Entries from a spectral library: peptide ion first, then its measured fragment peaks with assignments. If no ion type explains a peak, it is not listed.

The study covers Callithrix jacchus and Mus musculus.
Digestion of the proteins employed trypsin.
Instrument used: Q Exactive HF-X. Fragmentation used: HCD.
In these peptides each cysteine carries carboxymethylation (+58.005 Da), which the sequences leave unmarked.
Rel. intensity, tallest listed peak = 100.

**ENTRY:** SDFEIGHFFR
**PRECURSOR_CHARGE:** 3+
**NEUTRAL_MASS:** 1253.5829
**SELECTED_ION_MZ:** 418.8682
[120.081] 100 imm(F)
[175.119] 60 y1
[663.334] 24 y5
[175.071] 16 a2
[110.071] 15 imm(H)
[235.107] 15 int DF-CO
[249.123] 14 int FE-CO
[776.417] 13 y6
[277.118] 13 int FE
[469.255] 12 y3
[203.066] 11 b2
[322.186] 6 y2
[303.661] 5 y4 2+
[332.171] 5 y5 2+
[102.055] 5 imm(E)
[606.318] 5 y4
[905.461] 5 y7
[263.103] 4 int DF
[195.089] 4 int GH
[444.230] 4 y7-H2O 2+
[388.713] 4 y6 2+
[158.092] 4 y1-NH3
Chance of being right: 99%

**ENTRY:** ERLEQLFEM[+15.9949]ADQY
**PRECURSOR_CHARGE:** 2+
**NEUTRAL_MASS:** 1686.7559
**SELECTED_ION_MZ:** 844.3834
[916.486] 100 b7
[769.420] 93 b6
[1045.531] 80 b8
[120.081] 77 imm(F)
[292.129] 76 y2-H2O
[293.111] 70 y2-NH3
[656.336] 54 b5
[136.076] 49 imm(Y)
[741.426] 42 a6
[528.278] 39 b4
[1314.633] 36 b11-CH4SO
[1378.626] 35 b11
[408.140] 31 y3-NH3
[888.494] 29 a7
[310.139] 28 y2
[424.153] 27 int FEM[+15.9949]
[1192.565] 25 b9
[334.107] 25 int M[+15.9949]AD
[315.129] 20 int ADQ
[348.120] 20 int EM[+15.9949]A
[286.150] 17 b2
[182.080] 17 y1
[1128.564] 16 b9-CH4SO
[752.392] 15 b6-NH3
Chance of being right: 99%

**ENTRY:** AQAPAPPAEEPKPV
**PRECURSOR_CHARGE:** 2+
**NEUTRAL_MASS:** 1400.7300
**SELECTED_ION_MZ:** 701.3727
[200.103] 100 b2
[963.513] 58 y9
[215.138] 46 y2
[1131.598] 36 y11
[271.140] 35 b3
[482.261] 28 y9 2+
[183.076] 21 b2-NH3
[169.097] 20 int AP
[141.102] 13 int AP-CO
[524.234] 13 int PPAEE
[226.155] 13 int PK
[240.133] 11 int APA
[1202.649] 11 y12
[866.460] 10 y8
[440.283] 8 y4
[1034.543] 6 y10
[351.166] 5 b4-NH3
[395.191] 4 int PPAE
[266.149] 4 int PAP
[101.071] 4 imm(Q)
[439.228] 4 b5
[172.108] 4 a2
[297.155] 3 int QAP
[368.190] 3 b4
[254.113] 3 b3-NH3
[551.315] 2 y5-H2O
Chance of being right: 99%